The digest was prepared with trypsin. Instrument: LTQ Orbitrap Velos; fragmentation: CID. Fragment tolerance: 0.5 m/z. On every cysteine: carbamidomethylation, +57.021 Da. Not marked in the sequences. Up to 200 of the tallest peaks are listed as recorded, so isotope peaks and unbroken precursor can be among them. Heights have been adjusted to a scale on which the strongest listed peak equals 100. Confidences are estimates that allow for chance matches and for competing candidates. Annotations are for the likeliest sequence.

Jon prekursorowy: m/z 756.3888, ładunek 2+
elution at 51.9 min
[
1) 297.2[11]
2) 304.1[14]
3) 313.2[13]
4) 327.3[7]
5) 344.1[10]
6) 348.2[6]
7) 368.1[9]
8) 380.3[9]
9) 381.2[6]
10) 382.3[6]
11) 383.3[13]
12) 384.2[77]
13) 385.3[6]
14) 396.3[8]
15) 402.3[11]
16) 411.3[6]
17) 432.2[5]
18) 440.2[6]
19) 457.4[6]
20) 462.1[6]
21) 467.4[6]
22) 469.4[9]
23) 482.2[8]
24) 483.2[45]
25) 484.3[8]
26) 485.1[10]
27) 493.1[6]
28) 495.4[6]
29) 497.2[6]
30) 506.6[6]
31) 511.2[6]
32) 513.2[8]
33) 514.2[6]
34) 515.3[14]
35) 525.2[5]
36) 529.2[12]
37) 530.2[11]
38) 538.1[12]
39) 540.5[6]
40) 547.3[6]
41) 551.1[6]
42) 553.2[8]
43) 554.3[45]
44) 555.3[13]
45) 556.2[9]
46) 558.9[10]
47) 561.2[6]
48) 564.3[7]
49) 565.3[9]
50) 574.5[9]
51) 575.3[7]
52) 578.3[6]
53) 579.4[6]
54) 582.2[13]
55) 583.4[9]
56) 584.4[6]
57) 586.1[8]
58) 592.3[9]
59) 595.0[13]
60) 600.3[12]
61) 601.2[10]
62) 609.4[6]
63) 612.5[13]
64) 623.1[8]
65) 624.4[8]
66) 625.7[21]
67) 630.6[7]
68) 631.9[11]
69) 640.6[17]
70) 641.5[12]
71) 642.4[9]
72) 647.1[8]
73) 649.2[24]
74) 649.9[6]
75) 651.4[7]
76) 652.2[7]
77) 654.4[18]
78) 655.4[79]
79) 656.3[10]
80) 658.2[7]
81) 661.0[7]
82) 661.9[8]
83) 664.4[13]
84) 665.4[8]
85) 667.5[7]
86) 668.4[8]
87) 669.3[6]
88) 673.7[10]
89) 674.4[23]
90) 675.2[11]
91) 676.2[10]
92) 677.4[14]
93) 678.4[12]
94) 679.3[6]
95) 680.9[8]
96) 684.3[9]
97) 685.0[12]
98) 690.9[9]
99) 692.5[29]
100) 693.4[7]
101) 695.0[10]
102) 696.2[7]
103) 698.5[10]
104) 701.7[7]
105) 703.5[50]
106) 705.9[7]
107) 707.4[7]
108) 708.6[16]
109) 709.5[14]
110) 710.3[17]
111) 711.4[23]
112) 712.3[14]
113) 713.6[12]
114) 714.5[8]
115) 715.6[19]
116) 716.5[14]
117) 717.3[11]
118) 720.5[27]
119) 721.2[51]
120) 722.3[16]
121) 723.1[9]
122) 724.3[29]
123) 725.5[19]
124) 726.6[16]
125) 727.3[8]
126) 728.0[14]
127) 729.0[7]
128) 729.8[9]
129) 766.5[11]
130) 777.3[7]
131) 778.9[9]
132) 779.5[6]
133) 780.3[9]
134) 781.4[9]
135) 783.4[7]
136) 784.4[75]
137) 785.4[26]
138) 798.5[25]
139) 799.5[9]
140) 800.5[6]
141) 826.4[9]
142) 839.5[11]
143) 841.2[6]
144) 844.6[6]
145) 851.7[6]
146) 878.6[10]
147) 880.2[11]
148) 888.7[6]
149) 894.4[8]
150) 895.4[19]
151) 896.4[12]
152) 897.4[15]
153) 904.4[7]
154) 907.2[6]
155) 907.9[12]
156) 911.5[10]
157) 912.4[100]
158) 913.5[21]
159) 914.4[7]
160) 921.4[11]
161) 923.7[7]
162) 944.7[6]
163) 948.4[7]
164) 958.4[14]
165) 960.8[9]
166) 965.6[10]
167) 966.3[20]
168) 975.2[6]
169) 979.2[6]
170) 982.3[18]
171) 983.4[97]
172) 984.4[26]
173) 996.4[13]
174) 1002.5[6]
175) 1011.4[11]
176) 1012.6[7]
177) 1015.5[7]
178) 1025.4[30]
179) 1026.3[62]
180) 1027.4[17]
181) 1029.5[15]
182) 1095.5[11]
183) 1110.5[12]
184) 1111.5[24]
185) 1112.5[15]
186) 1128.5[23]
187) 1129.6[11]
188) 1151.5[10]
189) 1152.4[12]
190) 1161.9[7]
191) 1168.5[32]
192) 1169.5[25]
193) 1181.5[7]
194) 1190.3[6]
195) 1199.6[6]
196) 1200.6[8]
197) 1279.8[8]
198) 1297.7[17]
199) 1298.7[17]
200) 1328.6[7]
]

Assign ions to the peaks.
313.2 (y_2); 384.2 (y_3); 483.2 (y_4); 554.3 (y_5); 655.4 (y_6); 784.4 (y_7); 912.4 (y_8); 983.4 (y_9); 1168.5 (y_11); 1297.7 (y_12); 344.1 (b_3); 529.2 (b_5); 600.3 (b_6); 958.4 (b_9); 1029.5 (b_10); 1128.5 (b_11); 1199.6 (b_12); 894.4 (y_8-H2O); 895.4 (y_8-NH3); 1151.5 (y_11-NH3); 511.2 (b_5-H2O); 582.2 (b_6-H2O); 710.3 (b_7-H2O); 1110.5 (b_11-H2O); 1181.5 (b_12-H2O); 1111.5 (y_10 or b_11-NH3); 385.3 (y_3 M+1); 484.3 (y_4 M+1); 555.3 (y_5 M+1); 656.3 (y_6 M+1); 785.4 (y_7 M+1); 896.4 (y_8-NH3 M+1); 913.5 (y_8 M+1); 984.4 (y_9 M+1); 1129.6 (b_11 M+1); 1169.5 (y_11 M+1); 1298.7 (y_12 M+1)

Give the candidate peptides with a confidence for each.
TLEGQAQETAVAQR(+10.01)
Certainty: firm, 99%

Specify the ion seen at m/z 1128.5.
m/z 1128.5 is due to b_11, that is, the first 11 residues (TLEGQAQETAV), charge 1+.

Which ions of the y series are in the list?
y2, y3, y4, y5, y6, y7, y8, y9, y11 and y12.